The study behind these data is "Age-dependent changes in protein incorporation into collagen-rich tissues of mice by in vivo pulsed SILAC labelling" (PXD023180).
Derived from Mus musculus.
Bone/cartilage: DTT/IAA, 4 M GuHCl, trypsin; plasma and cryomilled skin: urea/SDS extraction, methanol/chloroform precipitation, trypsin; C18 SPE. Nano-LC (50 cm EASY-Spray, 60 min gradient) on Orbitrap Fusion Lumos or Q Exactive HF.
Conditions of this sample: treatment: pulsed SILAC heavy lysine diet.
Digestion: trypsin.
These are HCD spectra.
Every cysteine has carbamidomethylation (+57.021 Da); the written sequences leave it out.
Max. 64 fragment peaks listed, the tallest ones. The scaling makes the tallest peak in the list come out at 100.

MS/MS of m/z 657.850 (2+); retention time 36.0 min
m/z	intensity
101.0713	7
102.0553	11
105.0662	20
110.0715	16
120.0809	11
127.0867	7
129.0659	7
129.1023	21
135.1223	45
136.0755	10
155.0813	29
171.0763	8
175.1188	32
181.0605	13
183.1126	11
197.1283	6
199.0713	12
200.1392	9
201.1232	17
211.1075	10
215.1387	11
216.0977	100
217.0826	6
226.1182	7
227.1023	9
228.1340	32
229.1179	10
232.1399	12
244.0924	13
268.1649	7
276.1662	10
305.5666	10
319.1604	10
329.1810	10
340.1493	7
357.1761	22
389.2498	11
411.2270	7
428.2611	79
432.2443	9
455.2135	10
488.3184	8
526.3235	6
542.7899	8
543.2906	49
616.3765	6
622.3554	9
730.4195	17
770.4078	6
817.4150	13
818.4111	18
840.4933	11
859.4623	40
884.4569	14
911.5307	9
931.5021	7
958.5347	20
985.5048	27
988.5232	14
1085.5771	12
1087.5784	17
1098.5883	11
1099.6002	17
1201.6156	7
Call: INEVENQVLTR
Confidence: 0.90
Modified residues: none | Calculated monoisotopic mass: 1313.6939 Da | Matched intensity: 26% | Backbone bonds with an ion: 10 of 10 | Protein: Alpha-actinin-3 (Actn3, O88990) | Protein positions: 741-751 | Protein's organism: Mus musculus
Labelled peaks: 175.1188 is y_1; 276.1662 is y_2; 389.2498 is y_3; 488.3184 is y_4; 616.3765 is y_5; 730.4195 is y_6; 859.4623 is y_7; 958.5347 is y_8; 1087.5784 is y_9; 1201.6156 is y_10; 228.1340 is b_2; 357.1761 is b_3; 211.1075 is b_2-NH3; 340.1493 is b_3-NH3; 200.1392 is a_2; 329.1810 is a_3; 101.0713 is imm Q; 102.0553 is imm E